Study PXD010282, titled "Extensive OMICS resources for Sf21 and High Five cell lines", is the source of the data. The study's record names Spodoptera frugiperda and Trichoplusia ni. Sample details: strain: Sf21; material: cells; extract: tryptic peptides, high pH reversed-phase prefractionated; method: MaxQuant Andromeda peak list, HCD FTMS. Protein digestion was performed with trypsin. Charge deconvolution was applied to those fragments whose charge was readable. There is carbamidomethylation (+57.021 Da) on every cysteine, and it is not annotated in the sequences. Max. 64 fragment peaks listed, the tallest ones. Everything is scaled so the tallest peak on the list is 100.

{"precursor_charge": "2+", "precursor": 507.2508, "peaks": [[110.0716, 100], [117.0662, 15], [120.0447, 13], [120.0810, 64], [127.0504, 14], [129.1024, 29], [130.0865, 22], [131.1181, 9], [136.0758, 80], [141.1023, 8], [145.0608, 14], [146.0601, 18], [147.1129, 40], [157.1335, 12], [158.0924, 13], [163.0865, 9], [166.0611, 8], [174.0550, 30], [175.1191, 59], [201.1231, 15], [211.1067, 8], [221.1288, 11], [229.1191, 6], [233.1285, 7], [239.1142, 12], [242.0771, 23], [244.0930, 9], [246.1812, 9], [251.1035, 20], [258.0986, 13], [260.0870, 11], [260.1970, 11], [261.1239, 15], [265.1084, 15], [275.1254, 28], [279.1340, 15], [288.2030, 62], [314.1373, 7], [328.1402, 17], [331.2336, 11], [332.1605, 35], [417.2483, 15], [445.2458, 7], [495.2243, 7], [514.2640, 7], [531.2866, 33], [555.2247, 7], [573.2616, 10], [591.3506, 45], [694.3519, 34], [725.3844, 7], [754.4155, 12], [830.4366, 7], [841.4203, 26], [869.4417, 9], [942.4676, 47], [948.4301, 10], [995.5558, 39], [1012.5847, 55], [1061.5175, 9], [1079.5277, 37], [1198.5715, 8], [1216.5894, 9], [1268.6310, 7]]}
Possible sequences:
#1 GSDYPYAIK 99%
Formula: C47H68N10O15; Monoisotopic mass: 1012.4866 Da; Precursor mass error: +0.5 ppm
Matched peaks: 117.07 a2, 127.05 b2-H2O, 129.10 y1-H2O, 130.09 y1-NH3, 136.08 immonium Y, 145.06 b2, 147.11 y1, 242.08 b3-H2O, 260.09 b3, 260.20 y2, 331.23 y3, 332.16 int(PYA), 445.25 int(PYAI), 495.22 int(YPYA), 591.35 y5, 754.42 y6, 869.44 y7